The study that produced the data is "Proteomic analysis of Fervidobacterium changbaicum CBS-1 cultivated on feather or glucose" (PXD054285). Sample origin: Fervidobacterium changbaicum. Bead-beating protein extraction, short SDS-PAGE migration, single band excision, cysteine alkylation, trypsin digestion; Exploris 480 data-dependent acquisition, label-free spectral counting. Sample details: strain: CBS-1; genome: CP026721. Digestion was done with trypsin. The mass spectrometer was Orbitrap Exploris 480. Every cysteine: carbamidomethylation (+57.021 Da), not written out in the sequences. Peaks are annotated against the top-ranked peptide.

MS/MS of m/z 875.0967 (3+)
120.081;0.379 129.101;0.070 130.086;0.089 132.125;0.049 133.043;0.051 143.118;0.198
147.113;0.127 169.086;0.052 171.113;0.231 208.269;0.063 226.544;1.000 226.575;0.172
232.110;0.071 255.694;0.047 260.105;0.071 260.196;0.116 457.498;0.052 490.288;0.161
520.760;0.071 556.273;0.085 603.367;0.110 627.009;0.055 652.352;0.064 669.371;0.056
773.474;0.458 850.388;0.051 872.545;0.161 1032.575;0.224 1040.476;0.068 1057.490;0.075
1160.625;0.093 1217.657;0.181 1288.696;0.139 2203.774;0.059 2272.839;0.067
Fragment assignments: 147.11: y1, 260.20: y2, 490.29: y4, 603.37: y5, 773.47: y7, 872.55: y8, 1032.58: y9, 1160.63: y10, 1217.66: y11, 1288.70: y12, 171.11: b2, 556.27: b6, 1057.49: b11, 129.10: y1-H2O, 130.09: y1-NH3, 143.12: a2, 232.11: internal CV-CO, 260.11: internal CV, 120.08: immonium F, 133.04: immonium C(cam)
Sequence: AVVDGNIDEGSFMAGQCVGLITEIK, secure, 99%
Modifications: only the fixed ones; Calculated monoisotopic mass: 2622.2669 Da; Error: +0.5 ppm; Observed mass: 2622.268 Da